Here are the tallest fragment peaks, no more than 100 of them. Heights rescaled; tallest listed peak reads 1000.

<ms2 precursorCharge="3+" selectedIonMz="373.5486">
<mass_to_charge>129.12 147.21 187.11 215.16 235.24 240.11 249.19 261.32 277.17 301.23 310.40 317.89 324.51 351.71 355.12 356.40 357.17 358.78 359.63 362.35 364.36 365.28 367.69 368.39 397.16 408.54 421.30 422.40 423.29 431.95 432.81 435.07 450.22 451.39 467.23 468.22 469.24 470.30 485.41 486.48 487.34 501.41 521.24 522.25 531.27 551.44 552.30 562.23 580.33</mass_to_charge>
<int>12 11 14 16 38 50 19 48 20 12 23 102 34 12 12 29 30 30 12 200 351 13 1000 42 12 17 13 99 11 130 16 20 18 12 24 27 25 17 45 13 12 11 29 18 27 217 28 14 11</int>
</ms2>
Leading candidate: QQEVIAFRK (0.99)
Mods: none
Calculated mass: 1117.6244 Da
Bond coverage: 3 of 8
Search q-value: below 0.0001
Observed mass: 1117.624 Da
Order not shown by the fragments: E3-V4, A6-K9
Peaks accounted for: 521.24 = y4+ | 261.32 = y4++ | 317.89 = y5++ | 431.95 = y7++ | 485.41 = b4+ | 240.11 = b2-NH3+ | 467.23 = b4-H2O+ | 468.22 = b4-NH3+ | 486.48 = b4+ M+1

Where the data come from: Organism: Magallana gigas. Experimental condition: material: gill mitochondria; extract: phosphoprotein-enriched mitochondrial proteins. Protein digestion was performed with trypsin. Fragment tolerance: 0.5 m/z.